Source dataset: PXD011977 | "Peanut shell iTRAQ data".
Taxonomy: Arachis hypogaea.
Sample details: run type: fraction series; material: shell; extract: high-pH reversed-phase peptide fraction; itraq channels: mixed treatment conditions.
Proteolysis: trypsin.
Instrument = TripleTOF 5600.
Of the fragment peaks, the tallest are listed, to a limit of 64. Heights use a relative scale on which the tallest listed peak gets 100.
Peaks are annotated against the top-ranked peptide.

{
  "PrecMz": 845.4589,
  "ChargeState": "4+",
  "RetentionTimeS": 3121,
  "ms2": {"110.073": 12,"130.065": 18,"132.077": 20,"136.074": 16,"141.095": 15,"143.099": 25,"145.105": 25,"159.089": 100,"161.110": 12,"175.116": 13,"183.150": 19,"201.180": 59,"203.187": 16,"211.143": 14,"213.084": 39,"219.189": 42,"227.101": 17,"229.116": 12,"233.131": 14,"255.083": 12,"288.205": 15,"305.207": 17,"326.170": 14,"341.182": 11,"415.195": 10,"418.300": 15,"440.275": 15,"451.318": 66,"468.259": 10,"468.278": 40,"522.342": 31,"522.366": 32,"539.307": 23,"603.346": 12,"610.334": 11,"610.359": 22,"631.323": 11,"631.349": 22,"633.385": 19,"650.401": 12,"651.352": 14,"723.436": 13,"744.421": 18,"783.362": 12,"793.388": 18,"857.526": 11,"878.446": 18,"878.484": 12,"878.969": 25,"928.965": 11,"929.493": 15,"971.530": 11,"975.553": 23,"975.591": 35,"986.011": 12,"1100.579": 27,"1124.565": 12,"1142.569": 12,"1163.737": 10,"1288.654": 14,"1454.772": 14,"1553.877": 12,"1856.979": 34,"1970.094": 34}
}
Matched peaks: 451.32 y1 | 650.40 y3 | 975.59 y6 | 468.28 b1 | 631.35 b2 | 744.42 b3 | 1454.77 b9 | 1553.88 b10 | 1856.98 b13 | 633.39 y3-17 | 1100.58 b16-18^2 | 440.28 a1 | 603.35 a2 | 326.17 PEV internal | 136.07 imm. Y | 159.09 imm. W
Proposed sequence: (+304.21)-YYLLTNRPEVSDTLFTWPDLQAK(+304.21)
Probability correct: 0.90
Could also be: n/a
Modifications: an iTRAQ 8-plex tag on the N-terminus and an iTRAQ 8-plex tag on K23; Formula: C143[13C]14H240N36[15N]2O44; Calculated mass: 3377.8121 Da; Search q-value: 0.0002; Observed mass: 3377.806 Da; Stretches of unproven order: L4-E9, S11-T13, L14-W17, P18-L20, Q21-A22